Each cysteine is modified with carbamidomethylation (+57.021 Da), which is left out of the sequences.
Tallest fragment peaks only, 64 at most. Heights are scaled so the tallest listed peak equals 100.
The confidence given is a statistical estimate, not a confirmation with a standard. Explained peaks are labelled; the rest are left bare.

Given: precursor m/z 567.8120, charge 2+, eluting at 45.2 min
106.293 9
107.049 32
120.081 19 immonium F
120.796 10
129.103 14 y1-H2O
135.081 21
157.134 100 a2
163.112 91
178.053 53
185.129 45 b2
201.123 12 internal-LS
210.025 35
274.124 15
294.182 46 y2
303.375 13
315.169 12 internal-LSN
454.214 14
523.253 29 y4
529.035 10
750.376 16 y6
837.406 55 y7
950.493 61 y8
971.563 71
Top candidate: AILSNINDFK
Confidence in the match: firm, 99%
Alternatives: none found
Formula: C51H83N13O16
Calculated monoisotopic mass: 1133.6081 Da
Intensity explained: 52%
Bond coverage: 5 of 9
Precursor neutral mass: 1133.609 Da
Order taken from the database: A1-I2, N5-I6, N7-D8, F9-K10

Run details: Digestion enzyme: trypsin. These are HCD spectra acquired on Q Exactive.